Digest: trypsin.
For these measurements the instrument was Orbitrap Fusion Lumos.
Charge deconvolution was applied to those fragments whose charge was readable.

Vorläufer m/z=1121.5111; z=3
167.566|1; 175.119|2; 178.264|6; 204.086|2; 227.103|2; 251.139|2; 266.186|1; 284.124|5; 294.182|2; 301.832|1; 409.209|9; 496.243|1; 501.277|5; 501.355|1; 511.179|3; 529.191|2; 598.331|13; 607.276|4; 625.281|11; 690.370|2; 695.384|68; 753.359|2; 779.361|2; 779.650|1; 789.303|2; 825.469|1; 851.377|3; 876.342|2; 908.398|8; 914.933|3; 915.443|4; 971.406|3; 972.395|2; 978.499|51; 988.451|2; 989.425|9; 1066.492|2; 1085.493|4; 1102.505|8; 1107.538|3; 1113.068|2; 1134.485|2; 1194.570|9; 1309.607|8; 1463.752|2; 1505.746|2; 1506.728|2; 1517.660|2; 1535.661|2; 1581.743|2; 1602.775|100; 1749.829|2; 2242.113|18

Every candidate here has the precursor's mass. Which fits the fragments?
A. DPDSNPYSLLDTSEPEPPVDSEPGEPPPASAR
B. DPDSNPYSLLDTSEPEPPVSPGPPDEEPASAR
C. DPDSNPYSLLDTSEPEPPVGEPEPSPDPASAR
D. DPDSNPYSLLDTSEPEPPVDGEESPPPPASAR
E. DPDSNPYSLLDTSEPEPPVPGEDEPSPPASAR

Choice A, DPDSNPYSLLDTSEPEPPVDSEPGEPPPASAR.

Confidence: 0.99
Explained peaks: 175.12 [y1]; 227.10 [int(EP)]; 251.14 [y5(2+)]; 284.12 [int(EPG)]; 294.18 [int(PPV)]; 409.21 [int(PPVD)]; 496.24 [int(PPVDS)]; 501.28 [y5]; 511.18 [b5-H2O]; 529.19 [b5]; 598.33 [y6]; 625.28 [int(PPVDSE)]; 695.38 [y7]; 753.36 [y15(2+)]; 789.30 [b7]; 876.34 [b8]; 914.93 [y18(2+)]; 915.44 [y18(2+) iso1]; 971.41 [b9-H2O]; 972.40 [b9-NH3]; 978.50 [y10]; 989.43 [b9]; 1085.49 [b10-NH3]; 1102.51 [b10]; 1107.54 [y11]; 1194.57 [y12]; 1309.61 [y13]; 1505.75 [y15]; 1602.78 [y16]